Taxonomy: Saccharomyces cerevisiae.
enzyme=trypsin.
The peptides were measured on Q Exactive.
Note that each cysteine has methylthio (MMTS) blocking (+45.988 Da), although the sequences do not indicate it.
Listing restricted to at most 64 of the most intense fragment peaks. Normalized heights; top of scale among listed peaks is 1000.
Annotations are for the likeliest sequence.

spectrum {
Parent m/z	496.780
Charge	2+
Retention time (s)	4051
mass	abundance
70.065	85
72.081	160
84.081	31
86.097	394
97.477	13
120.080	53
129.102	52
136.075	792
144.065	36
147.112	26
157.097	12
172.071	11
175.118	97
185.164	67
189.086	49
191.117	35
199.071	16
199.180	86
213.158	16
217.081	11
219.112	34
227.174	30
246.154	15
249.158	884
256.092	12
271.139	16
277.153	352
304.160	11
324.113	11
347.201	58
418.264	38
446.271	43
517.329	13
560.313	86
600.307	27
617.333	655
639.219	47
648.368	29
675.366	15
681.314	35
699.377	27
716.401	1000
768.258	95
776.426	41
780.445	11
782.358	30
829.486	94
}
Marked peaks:
175.118 → y1 +R
246.154 → y2 +A
347.201 → y3 +T
446.271 → y4 +V
560.313 → y5 +N
617.333 → y6 +G
716.401 → y7 +V
829.486 → y8 +L
277.153 → b2 +YL
600.307 → y6-17
699.377 → y7-17
249.158 → a2
129.102 → internal VG-28
157.097 → internal VG
172.071 → internal GN
185.164 → internal LV-28
213.158 → internal LV
271.139 → internal VGN
72.081 → immonium V
86.097 → immonium L/I
136.075 → immonium Y
Sequences that fit: {"YLVGNVTAR": "very strong, 99%"}
PTMs: none
Theoretical neutral mass: 991.5451 Da
Intensity explained: 84%
Backbone bonds with an ion: 8 of 8
Source protein: Purine-cytosine permease FCY2 (FCY2, P17064)
Position in protein: 156-164